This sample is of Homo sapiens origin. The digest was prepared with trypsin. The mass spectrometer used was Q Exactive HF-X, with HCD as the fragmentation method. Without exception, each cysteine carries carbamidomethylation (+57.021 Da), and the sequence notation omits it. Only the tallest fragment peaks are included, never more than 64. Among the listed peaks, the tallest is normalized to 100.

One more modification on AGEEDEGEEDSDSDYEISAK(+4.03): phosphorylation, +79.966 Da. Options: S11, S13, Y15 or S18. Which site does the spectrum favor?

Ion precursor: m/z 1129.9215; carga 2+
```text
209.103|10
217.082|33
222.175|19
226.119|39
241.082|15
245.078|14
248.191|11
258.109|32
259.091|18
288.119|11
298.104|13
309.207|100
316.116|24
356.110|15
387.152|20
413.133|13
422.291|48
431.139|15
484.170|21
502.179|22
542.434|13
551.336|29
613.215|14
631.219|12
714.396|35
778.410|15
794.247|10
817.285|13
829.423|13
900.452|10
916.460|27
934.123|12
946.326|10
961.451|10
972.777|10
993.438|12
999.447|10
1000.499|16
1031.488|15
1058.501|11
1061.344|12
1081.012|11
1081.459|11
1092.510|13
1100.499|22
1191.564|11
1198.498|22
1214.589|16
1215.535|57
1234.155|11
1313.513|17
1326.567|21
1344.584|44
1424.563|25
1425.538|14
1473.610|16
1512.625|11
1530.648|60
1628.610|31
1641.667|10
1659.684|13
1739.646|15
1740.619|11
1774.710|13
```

The answer is S11, corresponding to AGEEDEGEEDS(+79.97)DSDYEISAK(+4.03). When tested against y8 at 916.460 and y9 at 1031.488, the placement at S11 holds and the placement at S13 does not. The ions y6 at 714.396, y8 at 916.460 and y9 at 1031.488 fit S11 and not Y15. The observation of y3 at 309.207, y4 at 422.291 and y6 at 714.396 is consistent with S11 and inconsistent with S18.

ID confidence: 98%
Annotation: 222.175 y2 | 309.207 y3 | 422.291 y4 | 551.336 y5 | 714.396 y6 | 829.423 y7 | 916.460 y8 | 1031.488 y9 | 1198.498 y10 | 1313.513 y11 | 1628.610 y14 | 258.109 b3 | 387.152 b4 | 502.179 b5 | 631.219 b6 | 817.285 b8 | 946.326 b9 | 1061.344 b10 | 1100.499 y10-H3PO4 | 1215.535 y11-H3PO4 | 1344.584 y12-H3PO4 | 1424.563 y12-H2O | 1425.538 y12-NH3 | 1473.610 y13-H3PO4 | 1530.648 y14-H3PO4 | 1659.684 y15-H3PO4 | 1739.646 y15-H2O | 1740.619 y15-NH3 | 1774.710 y16-H3PO4 | 484.170 b5-H2O | 613.215 b6-H2O | 217.082 internal ED-CO | 241.082 internal EE-H2O | 245.078 internal ED | 259.091 internal EE | 298.104 internal GEE-H2O | 316.116 internal GEE | 431.139 internal GEED